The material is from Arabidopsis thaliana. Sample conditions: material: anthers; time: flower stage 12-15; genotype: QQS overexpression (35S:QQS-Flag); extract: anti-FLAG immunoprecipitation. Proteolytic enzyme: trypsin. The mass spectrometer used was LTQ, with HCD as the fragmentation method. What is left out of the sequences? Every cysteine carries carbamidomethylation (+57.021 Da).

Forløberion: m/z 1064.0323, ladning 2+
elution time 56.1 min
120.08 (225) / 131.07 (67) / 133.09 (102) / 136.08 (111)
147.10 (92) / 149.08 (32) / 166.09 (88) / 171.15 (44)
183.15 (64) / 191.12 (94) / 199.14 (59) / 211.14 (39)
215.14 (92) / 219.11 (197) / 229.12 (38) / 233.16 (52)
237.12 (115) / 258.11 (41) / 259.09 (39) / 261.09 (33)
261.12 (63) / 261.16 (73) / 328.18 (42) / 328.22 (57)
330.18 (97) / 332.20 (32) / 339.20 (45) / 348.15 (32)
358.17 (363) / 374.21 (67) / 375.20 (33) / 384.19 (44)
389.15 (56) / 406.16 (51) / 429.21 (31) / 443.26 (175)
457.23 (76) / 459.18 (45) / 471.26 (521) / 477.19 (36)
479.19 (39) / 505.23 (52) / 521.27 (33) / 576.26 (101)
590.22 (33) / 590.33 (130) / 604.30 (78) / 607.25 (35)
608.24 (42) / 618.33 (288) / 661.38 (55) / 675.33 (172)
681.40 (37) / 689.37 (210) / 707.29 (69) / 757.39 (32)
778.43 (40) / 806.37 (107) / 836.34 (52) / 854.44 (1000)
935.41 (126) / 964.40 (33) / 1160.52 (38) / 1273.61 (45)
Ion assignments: 166.09 -> y1 +F; 237.12 -> y2 +A; 384.19 -> y3 +F; 757.39 -> y6 +PYL; 854.44 -> y7 +P; 199.14 -> b2 +VV; 328.18 -> b3 +E; 457.23 -> b4 +E; 604.30 -> b5 +F; 675.33 -> b6 +A; 806.37 -> b7 +M; 935.41 -> b8 +E; 1160.52 -> b10 +QP; 1273.61 -> b11 +I; 219.11 -> y2-H2O; 171.15 -> a2; 332.20 -> int. LFA; 339.20 -> int. QPI; 348.15 -> int. EFA; 358.17 -> int. PPY; 374.21 -> int. PYL; 389.15 -> int. MEQ; 406.16 -> int. EEF; 471.26 -> int. IPPY; 479.19 -> int. EFAM; 505.23 -> int. VEEF; 521.27 -> int. PYLF; 618.33 -> int. PPYLF; 681.40 -> int. PIPPYL; 689.37 -> int. PPYLFA; 120.08 -> immonium F; 136.08 -> immonium Y
Candidates:
1. VVEEFAMEQPIPPYLFAF - very strong, 99%
Mods: none
Error: +3.1 ppm
Matched intensity: 69%
Backbone bonds with an ion: 13 of 17
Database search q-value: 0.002
Cleavage: one end was not made by the enzyme
Order not shown by the fragments: Q9-P10, P13-L15